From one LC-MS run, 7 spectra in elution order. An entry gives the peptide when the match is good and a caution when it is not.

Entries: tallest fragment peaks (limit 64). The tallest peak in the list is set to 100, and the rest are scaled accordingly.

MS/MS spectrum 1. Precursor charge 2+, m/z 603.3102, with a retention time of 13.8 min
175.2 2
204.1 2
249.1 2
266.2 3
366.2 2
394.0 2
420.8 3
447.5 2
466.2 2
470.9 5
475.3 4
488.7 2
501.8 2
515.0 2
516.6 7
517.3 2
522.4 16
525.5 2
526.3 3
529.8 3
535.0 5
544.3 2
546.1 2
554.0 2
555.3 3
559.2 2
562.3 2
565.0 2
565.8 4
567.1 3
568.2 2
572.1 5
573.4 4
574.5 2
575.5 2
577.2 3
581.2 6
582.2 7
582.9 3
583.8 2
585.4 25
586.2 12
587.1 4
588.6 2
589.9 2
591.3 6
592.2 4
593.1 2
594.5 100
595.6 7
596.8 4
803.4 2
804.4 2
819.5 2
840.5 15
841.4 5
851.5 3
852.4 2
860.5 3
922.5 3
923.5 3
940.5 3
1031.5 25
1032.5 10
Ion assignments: y1 = 175.2; b2-NH3 = 249.1; b2 = 266.2; a4 = 366.2; b6-H2O = 544.3; b6 = 562.3; precursor-H2O++ = 594.5; b8 = 819.5; y8-H2O = 851.5; y9-H2O = 922.5; y9-NH3 = 923.5; y9 = 940.5; b10 = 1031.5; b10 isotope = 1032.5
Rank 1: HQAGPATRPDR - very strong, 99%
Mass error: -0.2 ppm
Cleavages seen: 4 of 10
Organism: Mus musculus

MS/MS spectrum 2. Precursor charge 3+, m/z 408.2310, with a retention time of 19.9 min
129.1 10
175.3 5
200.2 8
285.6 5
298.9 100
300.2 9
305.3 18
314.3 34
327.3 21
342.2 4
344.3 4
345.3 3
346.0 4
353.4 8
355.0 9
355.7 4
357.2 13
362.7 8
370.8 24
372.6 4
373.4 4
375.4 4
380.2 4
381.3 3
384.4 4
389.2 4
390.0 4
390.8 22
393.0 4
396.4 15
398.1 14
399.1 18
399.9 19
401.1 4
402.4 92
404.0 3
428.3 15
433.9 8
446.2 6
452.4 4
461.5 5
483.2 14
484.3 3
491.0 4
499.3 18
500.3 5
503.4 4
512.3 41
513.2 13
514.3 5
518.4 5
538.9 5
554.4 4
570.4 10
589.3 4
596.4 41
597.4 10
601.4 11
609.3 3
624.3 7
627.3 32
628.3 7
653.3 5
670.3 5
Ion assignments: y1-H2O or b3++ = 129.1; b2 = 200.2; b6++ = 285.6; y6++ = 298.9; b7-H2O++ = 305.3; b7++ = 314.3; y7++ = 327.3; y3 = 357.2; y8++ = 370.8; b9++ = 398.1; precursor-H2O+++ = 402.4; y4 = 428.3; b5 = 483.2; b5 isotope = 484.3; y5 = 499.3; y5 isotope = 500.3; y11++ = 512.3; b6 = 570.4; y6 = 596.4; y6 isotope = 597.4; b7-H2O = 609.3; b7 = 627.3; b7 isotope = 628.3; y7 = 653.3
Rank 1: AKGPESGPAAPLK - very strong, 99%
Mass error: -0.5 ppm
Cleavages seen: 7 of 12
Organism: Mus musculus

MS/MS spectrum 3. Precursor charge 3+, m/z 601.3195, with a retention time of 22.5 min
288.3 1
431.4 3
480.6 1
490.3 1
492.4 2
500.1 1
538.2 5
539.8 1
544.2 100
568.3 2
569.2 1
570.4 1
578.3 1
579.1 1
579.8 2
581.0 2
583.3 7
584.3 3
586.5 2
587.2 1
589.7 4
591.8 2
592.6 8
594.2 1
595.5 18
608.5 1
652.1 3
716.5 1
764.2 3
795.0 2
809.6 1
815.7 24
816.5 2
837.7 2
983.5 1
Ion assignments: y8++ = 431.4; y15+++ = 544.2; b11++ = 568.3; precursor-H2O+++ = 595.5; y12++ = 652.1; y15++ = 815.7
Rank 1: ATPTESPEKPPPPAVQR - very strong, 99%
Mass error: -0.2 ppm
Cleavages seen: 4 of 16
Organism: Mus musculus

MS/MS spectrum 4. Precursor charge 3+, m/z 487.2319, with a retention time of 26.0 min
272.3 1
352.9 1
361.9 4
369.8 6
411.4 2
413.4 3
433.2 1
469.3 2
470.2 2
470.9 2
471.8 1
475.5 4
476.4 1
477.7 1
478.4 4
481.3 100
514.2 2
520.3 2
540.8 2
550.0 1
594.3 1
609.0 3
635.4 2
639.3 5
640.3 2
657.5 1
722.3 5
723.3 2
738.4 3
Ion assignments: y7++ = 361.9; b6++ = 369.8; b7++ = 413.4; b8++ = 470.9; precursor-H2O+++ = 481.3; y6 = 635.4; b5 = 639.3; b5 isotope = 640.3; y7 = 722.3; y7 isotope = 723.3; b6 = 738.4
Rank 1: RFDGYVSDSATNK - very strong, 99%
Mass error: -0.0 ppm
Cleavages seen: 4 of 12
Organism: Mus musculus

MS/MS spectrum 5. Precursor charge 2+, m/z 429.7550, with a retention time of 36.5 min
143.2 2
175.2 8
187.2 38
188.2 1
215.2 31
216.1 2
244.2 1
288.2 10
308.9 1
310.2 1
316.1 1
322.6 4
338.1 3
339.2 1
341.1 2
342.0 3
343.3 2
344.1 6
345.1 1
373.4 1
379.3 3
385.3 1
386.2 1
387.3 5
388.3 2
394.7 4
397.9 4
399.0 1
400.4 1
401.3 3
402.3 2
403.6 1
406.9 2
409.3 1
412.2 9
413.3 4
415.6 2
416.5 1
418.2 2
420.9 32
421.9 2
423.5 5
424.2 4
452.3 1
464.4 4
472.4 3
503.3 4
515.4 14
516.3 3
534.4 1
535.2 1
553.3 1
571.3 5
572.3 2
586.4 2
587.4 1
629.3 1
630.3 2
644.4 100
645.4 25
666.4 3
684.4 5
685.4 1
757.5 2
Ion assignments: y1 = 175.2; a2 = 187.2; b2 = 215.2; y2 = 288.2; b3 = 344.1; y6++ = 379.3; y3 = 387.3; y3 isotope = 388.3; precursor-H2O++ = 420.9; b4 = 472.4; y4 = 515.4; y4 isotope = 516.3; b5 = 571.3; b5 isotope = 572.3; y5 = 644.4; y5 isotope = 645.4; b6-H2O = 666.4; b6 = 684.4; b6 isotope = 685.4
Rank 1: TLEQVLR - very strong, 99%
Mass error: -1.9 ppm
Cleavages seen: 6 of 6
Organism: Mus musculus

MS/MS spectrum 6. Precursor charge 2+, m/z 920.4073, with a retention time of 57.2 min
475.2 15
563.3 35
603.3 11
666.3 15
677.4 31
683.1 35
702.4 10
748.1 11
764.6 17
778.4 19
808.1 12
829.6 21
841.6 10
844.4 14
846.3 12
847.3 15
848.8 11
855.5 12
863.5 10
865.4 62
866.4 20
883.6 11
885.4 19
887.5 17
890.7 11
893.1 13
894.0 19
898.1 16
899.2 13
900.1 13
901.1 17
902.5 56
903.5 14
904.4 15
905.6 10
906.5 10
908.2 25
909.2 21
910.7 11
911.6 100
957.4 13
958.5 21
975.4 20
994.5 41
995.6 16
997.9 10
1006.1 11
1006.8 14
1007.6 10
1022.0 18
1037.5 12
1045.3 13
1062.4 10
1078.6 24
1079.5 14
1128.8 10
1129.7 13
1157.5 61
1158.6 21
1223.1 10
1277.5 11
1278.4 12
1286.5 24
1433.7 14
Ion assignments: y5 = 563.3; b5-NH3 = 666.3; y6 = 677.4; b5 = 683.1; y7 = 778.4; b6 = 846.3; y8 = 865.4; y8 isotope = 866.4; precursor-H2O++ = 911.6; b7-H2O = 957.4; b7 = 975.4; y9 = 994.5; y9 isotope = 995.6; b8 = 1062.4; y10 = 1157.5; y10 isotope = 1158.6; b10 = 1277.5; y11 = 1286.5; y12 = 1433.7
Rank 1: QDYFEYESTNPFTAK - very strong, 99%
Mass error: +0.1 ppm
Cleavages seen: 8 of 14
Organism: Mus musculus

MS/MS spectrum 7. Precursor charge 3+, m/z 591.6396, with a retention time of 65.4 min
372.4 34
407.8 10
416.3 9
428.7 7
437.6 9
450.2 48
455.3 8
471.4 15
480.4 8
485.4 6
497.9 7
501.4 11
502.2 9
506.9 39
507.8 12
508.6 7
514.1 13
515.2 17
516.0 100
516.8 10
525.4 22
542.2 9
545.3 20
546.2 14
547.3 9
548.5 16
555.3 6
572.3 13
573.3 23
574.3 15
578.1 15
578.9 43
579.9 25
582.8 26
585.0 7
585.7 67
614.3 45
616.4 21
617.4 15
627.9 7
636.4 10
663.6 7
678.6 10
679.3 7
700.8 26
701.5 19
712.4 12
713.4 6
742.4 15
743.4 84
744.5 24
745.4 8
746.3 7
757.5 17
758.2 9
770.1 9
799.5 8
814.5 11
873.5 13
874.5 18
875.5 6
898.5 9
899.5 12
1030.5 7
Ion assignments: b7++ = 407.8; precursor-H2O+++ = 585.7; b5 = 614.3; y13++ = 700.8; b7 = 814.5
Rank 1: EKDLQLSSGAEEPITR - weak, 45%

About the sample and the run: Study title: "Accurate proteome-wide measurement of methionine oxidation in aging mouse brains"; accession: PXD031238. The sample originates from Mus musculus. Cortex lysed in SDS/TEAB, oxidized with 18O or 16O H2O2, reduced, alkylated, S-trap trypsin digest; light/heavy titration mixes, high-pH C18 spin fractionation; nanoLC C18 on Orbitrap Fusion Lumos, DDA with ion-trap CID MS2. Experimental condition: strain: C57BL/6; material: brain cortex. Digestion enzyme: trypsin. The instrument was Orbitrap Fusion Lumos, and the fragmentation method was CID. MS2 resolution: low (0.5 m/z tolerance).